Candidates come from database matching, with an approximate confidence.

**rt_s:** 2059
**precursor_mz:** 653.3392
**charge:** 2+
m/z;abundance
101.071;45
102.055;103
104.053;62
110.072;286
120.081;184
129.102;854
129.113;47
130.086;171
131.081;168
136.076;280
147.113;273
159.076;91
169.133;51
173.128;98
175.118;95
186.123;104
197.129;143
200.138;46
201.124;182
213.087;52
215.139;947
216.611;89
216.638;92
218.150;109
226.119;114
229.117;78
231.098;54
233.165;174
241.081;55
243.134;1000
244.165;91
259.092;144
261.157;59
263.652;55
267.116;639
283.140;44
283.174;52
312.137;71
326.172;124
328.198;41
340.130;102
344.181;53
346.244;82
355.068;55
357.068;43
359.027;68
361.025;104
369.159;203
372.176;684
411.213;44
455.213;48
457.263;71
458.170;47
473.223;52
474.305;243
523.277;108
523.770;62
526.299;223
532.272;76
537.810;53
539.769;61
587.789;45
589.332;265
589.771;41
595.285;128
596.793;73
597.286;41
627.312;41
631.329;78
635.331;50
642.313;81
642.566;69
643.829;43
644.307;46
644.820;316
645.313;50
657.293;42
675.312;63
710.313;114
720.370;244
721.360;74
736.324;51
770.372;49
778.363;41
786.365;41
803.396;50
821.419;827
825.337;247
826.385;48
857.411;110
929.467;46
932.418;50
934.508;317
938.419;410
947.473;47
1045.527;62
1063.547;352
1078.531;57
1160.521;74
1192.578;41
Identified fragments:
imm. E: 102.055
imm. M: 104.053
y_1-H2O: 129.102
y_1-NH3: 130.086
y_1: 147.113
y_2-H2O: 200.138
y_2-NH3: 201.124
a_2: 215.139
y_2: 218.150
internal EE-CO: 231.098
internal EE-H2O: 241.081
b_2: 243.134
internal EE: 259.092
internal GAKA: 328.198
a_3: 344.181
y_3: 346.244
b_3: 372.176
y_8^2+: 411.213
internal EEIT: 473.223
y_5: 474.305
y_10-H2O^2+: 523.277
y_10-NH3^2+: 523.770
y_10^2+: 532.272
y_11-H2O^2+: 587.789
y_6: 589.332
y_11^2+: 596.793
parent-NH3^2+: 644.820
y_7: 720.370
y_8: 821.419
y_9: 934.508
y_10-H2O: 1045.527
y_10: 1063.547
y_11: 1192.578
Assignment: LEEITMDGAKAK
Chance of being right: 99%
Molecular formula: C55H96N14O20S
Theoretical neutral mass: 1304.6646 Da
Precursor error: -0.6 ppm
Intensity explained: 54%
Bond coverage: 10 of 11
Protein: Nucleolar protein 56 (Nop56, Q9D6Z1)
Protein positions: 231-242
Neutral mass: 1304.664 Da
Stretches of unproven order: G8-A9

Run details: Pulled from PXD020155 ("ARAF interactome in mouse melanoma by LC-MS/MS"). Sample source (organism): Mus musculus. Experimental condition: strain: NRAS-mutated mouse melanoma cells; material: cultured melanoma cells; medium: HAM F-12 with 10% fetal bovine serum; extract: anti-ARAF immunoprecipitation, on-bead tryptic digest. Protease used: trypsin. Acquisition details: instrument Q Exactive HF-X, fragmentation HCD.